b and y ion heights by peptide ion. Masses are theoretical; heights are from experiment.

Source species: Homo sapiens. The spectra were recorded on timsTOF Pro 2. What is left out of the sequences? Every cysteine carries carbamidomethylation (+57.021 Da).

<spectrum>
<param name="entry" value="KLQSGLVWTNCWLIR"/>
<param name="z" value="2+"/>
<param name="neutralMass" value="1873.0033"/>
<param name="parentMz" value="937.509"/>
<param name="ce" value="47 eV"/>
<mz>514.298 627.382 726.451 747.397 861.440 962.488 1013.578 1148.567 1247.635 1360.719 1417.741 1504.773</mz>
<rel>74.32 48.63 51.37 68.80 90.82 43.12 74.32 100.00 62.40 42.21 22.94 46.78</rel>
<label>"b(5)" "b(6)" "b(7)" "y(5)" "y(6)" "y(7)" "b(9)" "y(8)" "y(9)" "y(10)" "y(11)" "y(12)"</label>
</spectrum>

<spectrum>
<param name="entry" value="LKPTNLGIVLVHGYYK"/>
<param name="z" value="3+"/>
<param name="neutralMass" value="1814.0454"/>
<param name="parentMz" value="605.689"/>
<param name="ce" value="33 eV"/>
<mz>242.186 310.176 473.239 489.774 530.261 574.827 631.369 667.320 667.414 688.390 724.435 738.914 766.388 787.440 837.519 879.472 936.588 978.541 1091.625 1148.646 1261.730</mz>
<rel>36.47 29.27 57.23 36.94 37.38 39.65 21.17 32.89 22.97 60.79 17.11 31.54 41.89 68.46 25.22 55.42 25.68 100.00 14.87 22.97 8.56</rel>
<label>"b(2)" "y(2)" "y(3)" "y(8)(2+)" "y(4)" "y(10)(2+)" "y(11)(2+)" "y(5)" "b(6)" "y(12)(2+)" "b(7)" "y(13)(2+)" "y(6)" "y(14)(2+)" "b(8)" "y(7)" "b(9)" "y(8)" "y(9)" "y(10)" "y(11)"</label>
</spectrum>

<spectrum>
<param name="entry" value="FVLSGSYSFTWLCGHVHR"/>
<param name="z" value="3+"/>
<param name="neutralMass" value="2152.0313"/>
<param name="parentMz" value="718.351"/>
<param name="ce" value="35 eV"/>
<mz>247.144 548.305 605.327 656.822 700.338 765.357 781.870 825.386 853.896 878.441 897.412 953.954 1064.521 1165.568</mz>
<rel>60.69 26.49 22.64 23.07 21.79 20.94 39.75 24.35 100.00 32.91 33.33 42.31 31.62 20.08</rel>
<label>"b(2)" "y(4)" "y(5)" "y(10)(2+)" "y(11)(2+)" "y(6)" "y(12)(2+)" "y(13)(2+)" "y(14)(2+)" "y(7)" "y(15)(2+)" "y(16)(2+)" "y(8)" "y(9)"</label>
</spectrum>

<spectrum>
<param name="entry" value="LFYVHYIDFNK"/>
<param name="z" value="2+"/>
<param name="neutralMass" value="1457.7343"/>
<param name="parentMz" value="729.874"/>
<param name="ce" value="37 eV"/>
<mz>261.156 408.224 424.223 523.251 636.335 660.350 799.398 823.414 936.457 936.498 1035.526 1051.525 1198.589 1198.593 1312.636</mz>
<rel>37.62 24.77 100.00 29.81 23.85 59.62 52.73 11.93 51.37 11.01 16.97 17.43 21.11 51.86 33.03</rel>
<label>"y(2)" "y(3)" "b(3)" "y(4)" "y(5)" "b(5)" "y(6)" "b(6)" "y(7)" "b(7)" "y(8)" "b(8)" "y(9)" "b(9)" "b(10)"</label>
</spectrum>

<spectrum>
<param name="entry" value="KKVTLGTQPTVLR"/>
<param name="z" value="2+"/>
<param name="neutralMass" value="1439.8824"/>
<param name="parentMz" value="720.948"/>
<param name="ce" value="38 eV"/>
<mz>356.266 570.397 585.372 713.430 871.500 984.584 1085.631 1153.694 1184.700</mz>
<rel>72.46 55.96 55.96 45.87 100.00 47.71 63.28 54.15 64.21</rel>
<label>"b(3)" "b(5)" "y(5)" "y(6)" "y(8)" "y(9)" "y(10)" "b(11)" "y(11)"</label>
</spectrum>

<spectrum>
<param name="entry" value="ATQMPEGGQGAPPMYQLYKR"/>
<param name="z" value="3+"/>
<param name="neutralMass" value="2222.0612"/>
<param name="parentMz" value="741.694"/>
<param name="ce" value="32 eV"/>
<mz>290.184 301.151 432.191 435.745 466.277 579.361 598.318 707.420 772.329 870.483 896.446 900.388 957.409 961.966 1028.447 1098.576 1195.629 1353.593</mz>
<rel>62.88 54.55 70.44 100.00 97.74 90.13 70.44 52.26 43.19 37.12 54.55 19.69 29.54 58.35 45.45 56.04 81.08 37.12</rel>
<label>"y(4)(2+)" "b(3)" "b(4)" "y(6)(2+)" "y(3)" "y(4)" "y(9)(2+)" "y(5)" "b(8)" "y(6)" "y(16)(2+)" "b(9)" "b(10)" "y(17)(2+)" "b(11)" "y(8)" "y(9)" "b(14)"</label>
</spectrum>

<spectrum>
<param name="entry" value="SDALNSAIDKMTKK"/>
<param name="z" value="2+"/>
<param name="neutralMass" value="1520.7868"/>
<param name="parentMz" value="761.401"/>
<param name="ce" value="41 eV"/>
<mz>274.103 387.187 635.391 659.299 750.418 863.502 887.411 934.539 1021.571 1135.614 1146.546 1248.698</mz>
<rel>100.00 55.32 81.05 32.57 37.89 39.40 72.71 15.91 33.33 15.15 72.71 32.57</rel>
<label>"b(3)" "b(4)" "y(5)" "b(7)" "y(6)" "y(7)" "b(9)" "y(8)" "y(9)" "y(10)" "b(11)" "y(11)"</label>
</spectrum>

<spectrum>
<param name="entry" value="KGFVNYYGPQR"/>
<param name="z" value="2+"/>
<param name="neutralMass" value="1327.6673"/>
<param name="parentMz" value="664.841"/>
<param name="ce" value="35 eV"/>
<mz>432.261 457.252 546.303 620.315 709.367 783.378 872.430 897.421 929.452 996.490 1143.558 1154.563 1200.580</mz>
<rel>56.54 45.34 36.04 97.51 19.25 37.26 52.78 37.89 53.42 100.00 24.22 32.91 24.22</rel>
<label>"b(4)" "y(4)" "b(5)" "y(5)" "b(6)" "y(6)" "b(7)" "y(7)" "b(8)" "y(8)" "y(9)" "b(10)" "y(10)"</label>
</spectrum>

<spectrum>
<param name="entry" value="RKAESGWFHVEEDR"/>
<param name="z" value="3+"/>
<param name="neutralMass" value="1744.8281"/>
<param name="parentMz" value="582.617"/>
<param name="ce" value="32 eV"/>
<mz>392.683 466.217 485.283 548.231 550.275 572.315 629.337 647.299 664.331 728.852 784.358 786.365 815.416 931.427 962.484 1327.654</mz>
<rel>81.69 58.35 55.81 62.50 63.33 29.17 55.81 80.81 37.50 83.35 85.01 100.00 63.33 40.84 58.35 26.66</rel>
<label>"y(6)(2+)" "y(7)(2+)" "b(4)" "y(4)" "b(9)(2+)" "b(5)" "b(6)" "y(5)" "b(11)(2+)" "b(12)(2+)" "y(6)" "b(13)(2+)" "b(7)" "y(7)" "b(8)" "b(11)"</label>
</spectrum>

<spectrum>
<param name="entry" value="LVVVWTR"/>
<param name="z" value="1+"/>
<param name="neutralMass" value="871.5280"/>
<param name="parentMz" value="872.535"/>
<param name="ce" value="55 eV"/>
<mz>312.228 411.297 462.246 561.314 597.376 660.383</mz>
<rel>90.72 58.74 100.00 56.69 94.82 76.27</rel>
<label>"b(3)" "b(4)" "y(3)" "y(4)" "b(5)" "y(5)"</label>
</spectrum>

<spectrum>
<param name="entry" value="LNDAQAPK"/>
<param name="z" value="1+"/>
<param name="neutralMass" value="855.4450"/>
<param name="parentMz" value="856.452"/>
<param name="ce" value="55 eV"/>
<mz>315.203 343.161 514.298 542.257 613.294 629.325 743.368</mz>
<rel>33.59 54.69 100.00 71.09 15.62 72.66 29.69</rel>
<label>"y(3)" "b(3)" "y(5)" "b(5)" "b(6)" "y(6)" "y(7)"</label>
</spectrum>

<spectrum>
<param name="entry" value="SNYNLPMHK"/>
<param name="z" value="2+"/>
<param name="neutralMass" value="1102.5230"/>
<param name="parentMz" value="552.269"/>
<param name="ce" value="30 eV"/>
<mz>284.172 479.188 512.265 592.273 625.349 739.392 820.366 902.455 957.425 1016.498</mz>
<rel>49.02 24.51 52.88 35.47 100.00 52.88 72.27 100.00 60.64 44.51</rel>
<label>"y(2)" "b(4)" "y(4)" "b(5)" "y(5)" "y(6)" "b(7)" "y(7)" "b(8)" "y(8)"</label>
</spectrum>